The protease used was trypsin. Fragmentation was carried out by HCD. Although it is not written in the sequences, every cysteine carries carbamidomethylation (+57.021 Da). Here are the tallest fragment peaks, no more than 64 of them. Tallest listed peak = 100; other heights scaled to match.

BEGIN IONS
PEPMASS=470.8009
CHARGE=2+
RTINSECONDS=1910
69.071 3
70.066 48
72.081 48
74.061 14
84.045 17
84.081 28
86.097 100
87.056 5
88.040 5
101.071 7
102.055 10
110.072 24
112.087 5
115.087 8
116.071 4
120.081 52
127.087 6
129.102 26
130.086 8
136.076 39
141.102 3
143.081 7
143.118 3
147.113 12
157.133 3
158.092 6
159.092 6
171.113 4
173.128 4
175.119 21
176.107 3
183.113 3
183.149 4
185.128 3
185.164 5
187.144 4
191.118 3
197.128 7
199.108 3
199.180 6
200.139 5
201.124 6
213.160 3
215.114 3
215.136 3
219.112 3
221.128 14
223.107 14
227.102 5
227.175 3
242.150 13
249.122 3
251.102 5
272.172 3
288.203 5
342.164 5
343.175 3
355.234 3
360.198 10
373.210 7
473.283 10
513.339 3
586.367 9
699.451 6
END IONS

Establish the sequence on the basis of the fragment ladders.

The precursor ion (m/z 470.8009, charge 2+) has a neutral mass of 939.587 Da.

Starting from water plus a proton (19.018), the y series reads from the C-terminus:
y1 175.119: +156.101 = R
y? 360.198: +185.079 = a mass that would fit A + N, or G + Q
y? 473.283: +113.085 = L/I
y? 586.367: +113.084 = L/I
y? 699.451: +113.084 = L/I
From the last y ion to the intact peptide (MH+): 241.14 = a mass that would fit L/I + Q

b ions, from the N-terminus, starting at a proton (1.007):
b2 143.081: +142.074 = tentatively A + A
b3 242.150: +99.069 = V
b4 355.234: +113.084 = L/I

Reading, N- to C-terminus: (142.074 Da)VLLL(185.079 Da)R (unresolved stretches are given as masses). Mass does not tell L from I, so L stands for either.

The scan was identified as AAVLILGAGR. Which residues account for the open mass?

Gap 142.074 -> AA (142.074)
Gap 185.079 -> GAG (185.080)
Calculated mass 939.587 Da; observed 939.587 Da.

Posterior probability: 99%
What each peak is:
- Imm-V, 72.08
- Imm-L/I, 86.10
- Imm-R-NH3, 112.09
- a2, 115.09
- b2, 143.08
- y1-NH3, 158.09
- y1, 175.12
- y2-NH3, 215.11
- b3, 242.15
- y4-NH3, 343.18
- b4, 355.23
- y4, 360.20
- y5, 473.28
- y6, 586.37
- y7, 699.45